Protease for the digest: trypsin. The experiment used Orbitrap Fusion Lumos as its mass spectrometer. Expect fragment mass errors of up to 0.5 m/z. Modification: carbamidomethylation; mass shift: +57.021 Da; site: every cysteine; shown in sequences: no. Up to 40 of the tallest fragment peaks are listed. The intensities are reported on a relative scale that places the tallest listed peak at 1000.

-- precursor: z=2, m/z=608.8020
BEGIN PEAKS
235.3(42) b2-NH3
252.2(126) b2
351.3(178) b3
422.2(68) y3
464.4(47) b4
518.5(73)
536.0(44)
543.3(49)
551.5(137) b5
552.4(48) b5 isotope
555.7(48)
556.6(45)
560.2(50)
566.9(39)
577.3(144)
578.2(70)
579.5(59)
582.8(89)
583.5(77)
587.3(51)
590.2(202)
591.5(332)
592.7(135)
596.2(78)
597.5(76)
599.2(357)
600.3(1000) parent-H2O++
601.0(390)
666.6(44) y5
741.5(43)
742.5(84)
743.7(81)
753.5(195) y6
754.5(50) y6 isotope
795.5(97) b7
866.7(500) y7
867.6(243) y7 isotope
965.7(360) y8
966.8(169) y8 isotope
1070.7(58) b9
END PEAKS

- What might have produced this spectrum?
  NHVLSEDFQK (prob. 99%)

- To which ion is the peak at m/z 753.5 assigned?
  The identity of the m/z 753.5 peak is y6: the last 6 residues (SEDFQK), charge 1+.

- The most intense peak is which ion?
  Peak m/z 600.3 -> parent-H2O++: the whole peptide after loss of water.

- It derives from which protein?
  fumarate hydratase (SELMODRAFT_113300, D8SC31), residues 538 to 547; number of other genes with the same peptide: 1.